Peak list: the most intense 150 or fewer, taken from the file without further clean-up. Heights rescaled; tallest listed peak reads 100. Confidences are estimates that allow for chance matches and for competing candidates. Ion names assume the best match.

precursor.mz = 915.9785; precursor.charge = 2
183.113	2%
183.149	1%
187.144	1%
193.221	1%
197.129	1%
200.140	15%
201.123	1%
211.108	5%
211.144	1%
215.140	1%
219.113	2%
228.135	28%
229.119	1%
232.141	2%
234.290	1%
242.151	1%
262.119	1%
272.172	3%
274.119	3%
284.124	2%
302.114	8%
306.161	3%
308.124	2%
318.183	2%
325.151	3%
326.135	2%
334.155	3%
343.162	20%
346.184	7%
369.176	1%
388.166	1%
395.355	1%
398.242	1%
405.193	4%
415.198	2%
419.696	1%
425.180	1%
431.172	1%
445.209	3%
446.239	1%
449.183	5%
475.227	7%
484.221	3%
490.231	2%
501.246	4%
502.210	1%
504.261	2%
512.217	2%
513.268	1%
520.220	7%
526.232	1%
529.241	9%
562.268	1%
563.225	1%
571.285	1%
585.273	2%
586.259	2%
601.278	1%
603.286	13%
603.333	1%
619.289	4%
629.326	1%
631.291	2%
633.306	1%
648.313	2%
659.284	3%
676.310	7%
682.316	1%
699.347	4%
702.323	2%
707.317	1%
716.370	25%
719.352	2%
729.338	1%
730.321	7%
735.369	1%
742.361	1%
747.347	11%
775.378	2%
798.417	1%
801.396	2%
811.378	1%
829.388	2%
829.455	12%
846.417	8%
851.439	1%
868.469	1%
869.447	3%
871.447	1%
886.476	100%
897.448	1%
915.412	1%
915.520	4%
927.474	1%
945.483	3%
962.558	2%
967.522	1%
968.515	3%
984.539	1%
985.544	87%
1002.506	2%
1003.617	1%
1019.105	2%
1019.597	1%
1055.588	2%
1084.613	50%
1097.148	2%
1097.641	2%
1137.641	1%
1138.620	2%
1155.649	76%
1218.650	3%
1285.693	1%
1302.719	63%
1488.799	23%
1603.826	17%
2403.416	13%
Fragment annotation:
886.476: y8
985.544: y9
1155.649: y11
1302.719: y12
1084.613: y10
228.135: b2
716.370: y6
1488.799: y13
343.162: b3
1603.826: y14
200.140: a2
603.286: y5
829.455: y7
747.347: b6
529.241: b4
846.417: b7
302.114: internal DW
676.310: b5
520.220: internal DWFA
730.321: b6-NH3
346.184: y3
475.227: y4
211.108: b2-NH3
449.183: internal DWF
405.193: internal WFA
501.246: a4
699.347: y6-NH3
869.447: y8-NH3
306.161: internal WF-CO
659.284: b5-NH3
334.155: internal WF
968.515: y9-NH3
274.119: internal DW-CO
945.483: b8
325.151: b3-H2O
326.135: b3-NH3
1002.506: b9
232.141: y2
318.183: internal FAV
1138.620: y11-NH3
829.388: b7-NH3
585.273: y5-H2O
415.198: internal LDW
504.261: internal WFAV
648.313: a5
586.259: y5-NH3
719.352: a6
219.113: internal FA
512.217: b4-NH3
242.151: internal LQ
868.469: y8-H2O
201.123: internal LD-CO
1285.693: y12-NH3
729.338: b6-H2O
562.268: internal LDWF
1137.641: y11-H2O
927.474: b8-H2O
229.119: internal LD
Candidate peptides:
#1 NLDWFAVVGILQENGR, probability 0.99
Theoretical neutral mass: 1829.9424 Da
Error: +0.0 ppm
Share of listed intensity explained: 87%
Bonds covered: 13 of 15
Source protein: Clathrin heavy chain (CHC1, P22137)
Taxon: Saccharomyces cerevisiae
Measured neutral mass: 1829.942 Da
Residues the ladder does not order: N1-L2, G15-R16

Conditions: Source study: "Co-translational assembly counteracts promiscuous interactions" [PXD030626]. Sample: Saccharomyces cerevisiae. Digestion of the proteins employed trypsin. MS used: Orbitrap Fusion Lumos. Note that fragments of known charge are reported as if singly charged.